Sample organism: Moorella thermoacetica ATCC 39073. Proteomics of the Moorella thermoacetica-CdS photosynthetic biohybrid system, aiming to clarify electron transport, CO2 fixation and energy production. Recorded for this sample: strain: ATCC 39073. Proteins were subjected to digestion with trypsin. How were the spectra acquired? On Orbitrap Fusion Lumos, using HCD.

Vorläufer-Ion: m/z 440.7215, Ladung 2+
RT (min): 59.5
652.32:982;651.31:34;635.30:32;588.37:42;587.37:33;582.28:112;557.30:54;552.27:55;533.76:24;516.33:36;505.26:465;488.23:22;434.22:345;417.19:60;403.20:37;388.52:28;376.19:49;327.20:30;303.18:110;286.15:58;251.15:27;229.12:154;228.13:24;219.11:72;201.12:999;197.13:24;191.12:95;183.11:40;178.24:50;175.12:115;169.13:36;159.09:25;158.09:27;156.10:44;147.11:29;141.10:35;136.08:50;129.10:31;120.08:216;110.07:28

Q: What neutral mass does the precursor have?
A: Taking the proton mass 1.00728 off the m/z and then multiplying by 2 gives 879.428 Da.

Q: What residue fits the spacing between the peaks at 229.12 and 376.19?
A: Subtraction gives 147.07, which matches the residue mass of phenylalanine (F) (147.07).

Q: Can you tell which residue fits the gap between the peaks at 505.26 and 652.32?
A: The spacing comes out at 147.06. That corresponds to phenylalanine (F), residue mass 147.07.

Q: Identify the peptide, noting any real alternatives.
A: DIFAMGAR, near certain, 99%

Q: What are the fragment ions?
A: 175.12 -> y1, 303.18 -> y3, 434.22 -> y4, 505.26 -> y5, 652.32 -> y6, 229.12 -> b2, 376.19 -> b3, 158.09 -> y1-NH3, 286.15 -> y3-NH3, 417.19 -> y4-NH3, 488.23 -> y5-NH3, 635.30 -> y6-NH3, 201.12 -> a2, 191.12 -> internal FA-CO, 219.11 -> internal FA, 120.08 -> immonium F

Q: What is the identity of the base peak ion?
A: Ion a2 is the peak at m/z 201.12: the first 2 residues (DI), charge 1+, minus CO.

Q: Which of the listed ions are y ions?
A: y1, y3, y4, y5 and y6.